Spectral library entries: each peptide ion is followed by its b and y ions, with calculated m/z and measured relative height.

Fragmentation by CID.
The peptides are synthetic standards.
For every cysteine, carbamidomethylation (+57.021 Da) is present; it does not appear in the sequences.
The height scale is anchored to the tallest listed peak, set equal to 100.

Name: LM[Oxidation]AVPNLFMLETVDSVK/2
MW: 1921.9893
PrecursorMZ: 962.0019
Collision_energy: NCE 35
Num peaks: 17
332.16 6 b3
431.23 13 b4
648.36 3 y6
746.89 4 y13++
755.41 19 b7
777.40 3 y7
796.42 1 y14++
890.48 3 y8
902.48 1 b8
1021.52 3 y9
1168.59 9 y10
1275.65 1 b11
1281.68 1 y11
1475.76 3 b13
1492.77 100 y13
1591.84 3 y14
1662.88 6 y15

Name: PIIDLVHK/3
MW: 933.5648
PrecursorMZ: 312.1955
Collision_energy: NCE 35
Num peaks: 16
142.59 2 y2++
147.11 6 y1
192.12 7 y3++
211.14 13 b2
248.67 100 y4++
284.17 31 y2
306.18 14 y5++
324.23 3 b3
362.72 39 y6++
383.24 23 y3
394.74 26 b7++
419.26 21 y7++
439.26 62 b4
496.32 5 y4
552.34 16 b5
611.35 4 y5

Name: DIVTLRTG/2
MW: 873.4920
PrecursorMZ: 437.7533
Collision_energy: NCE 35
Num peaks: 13
177.09 9 y2
229.12 47 b2
323.70 10 y6++
328.19 29 b3
333.19 10 y3
349.71 2 b6++
400.24 7 b7++
429.23 32 b4
446.27 15 y4
542.32 5 b5
547.32 61 y5
646.39 100 y6
698.42 16 b6

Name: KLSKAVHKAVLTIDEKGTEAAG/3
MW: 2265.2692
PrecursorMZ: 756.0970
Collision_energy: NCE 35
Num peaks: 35
381.69 5 y8++
446.79 18 b8++
457.31 5 b4
482.31 18 b9++
495.74 5 y10++
505.23 5 y6
528.35 3 b5
531.84 47 b10++
588.38 100 b11++
627.42 16 b6
633.32 13 y7
638.91 63 b12++
652.34 8 y13++
695.45 58 b13++
762.36 11 y8
764.48 11 b7
817.49 24 b15++
820.44 8 y16++
869.97 8 y17++
877.39 39 y9
881.53 29 b16++
892.57 5 b8
905.49 8 y18++
910.04 3 b17++
960.57 16 b18++
963.61 5 b9
990.47 32 y10
1013.05 11 y20++
1025.09 37 b19++
1060.61 53 b20++
1069.59 18 y21++
1091.52 34 y11
1204.61 21 y12
1303.67 5 y13
1374.71 5 y14

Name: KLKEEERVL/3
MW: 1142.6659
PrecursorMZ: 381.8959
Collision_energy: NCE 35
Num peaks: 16
132.10 6 y1
231.17 2 y2
242.19 9 b2
250.17 1 b4++
314.69 3 b5++
323.18 8 y5++
370.28 81 b3
387.27 6 y3
451.75 20 y7++
457.26 5 b7++
499.32 11 b4
506.79 16 b8++
508.29 100 y8++
516.31 23 y4
645.36 5 y5
774.40 7 y6